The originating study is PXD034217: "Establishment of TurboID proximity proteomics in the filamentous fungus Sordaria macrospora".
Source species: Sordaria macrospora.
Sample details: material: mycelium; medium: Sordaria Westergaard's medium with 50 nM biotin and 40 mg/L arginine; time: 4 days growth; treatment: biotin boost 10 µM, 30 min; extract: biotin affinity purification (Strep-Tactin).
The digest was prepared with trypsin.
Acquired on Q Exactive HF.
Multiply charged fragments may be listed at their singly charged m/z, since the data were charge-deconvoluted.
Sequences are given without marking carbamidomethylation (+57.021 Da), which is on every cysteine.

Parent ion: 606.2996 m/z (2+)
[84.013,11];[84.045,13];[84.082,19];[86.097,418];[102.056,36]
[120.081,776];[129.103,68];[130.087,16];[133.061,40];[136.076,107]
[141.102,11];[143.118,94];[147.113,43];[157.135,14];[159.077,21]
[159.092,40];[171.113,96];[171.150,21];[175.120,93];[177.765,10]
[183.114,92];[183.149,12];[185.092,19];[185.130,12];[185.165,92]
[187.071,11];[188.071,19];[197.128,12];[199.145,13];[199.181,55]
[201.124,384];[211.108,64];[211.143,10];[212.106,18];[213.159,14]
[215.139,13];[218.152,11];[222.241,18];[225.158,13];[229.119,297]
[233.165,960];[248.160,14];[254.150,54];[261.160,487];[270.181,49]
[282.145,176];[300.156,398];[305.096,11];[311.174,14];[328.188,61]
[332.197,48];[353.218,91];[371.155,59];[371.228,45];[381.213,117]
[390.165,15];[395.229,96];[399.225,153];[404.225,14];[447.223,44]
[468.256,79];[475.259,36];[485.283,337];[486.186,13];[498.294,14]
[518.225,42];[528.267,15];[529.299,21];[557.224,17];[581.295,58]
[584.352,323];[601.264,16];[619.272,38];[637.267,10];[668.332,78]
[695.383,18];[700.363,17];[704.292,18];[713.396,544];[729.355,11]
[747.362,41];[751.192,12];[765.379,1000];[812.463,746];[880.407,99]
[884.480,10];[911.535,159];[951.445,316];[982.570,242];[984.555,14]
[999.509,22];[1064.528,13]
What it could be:
1) FLADPSGEFTK (0.99)
Mods: none
Formula: C56H82N12O18
Explained intensity: 52%
Bonds covered: 9 of 10
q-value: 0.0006
Species: Sordaria macrospora
Precursor neutral mass: 1210.585 Da
Identified fragments: Imm-E-18 (84.045), Imm-K-17 (84.082), Imm-L/I (86.097), Imm-E (102.056), Imm-F (120.081), y1-18 (129.103), y1-17 (130.087), y1 (147.113), int LA-28 (157.135), int AD-28 (159.077), int PS (185.092), int LA (185.130), int AD (187.071), a2 (233.165), y2 (248.160), b2 (261.160), y5-18^2 (282.145), int LAD (300.156), b3 (332.197), int ADPS (371.155), y3 (395.229), b4 (447.223), int PSGEF (518.225), y5 (581.295), int PSGEFT (619.272), y6 (668.332), y7-18 (747.362), y7 (765.379), y8 (880.407), y9 (951.445), y10 (1064.528)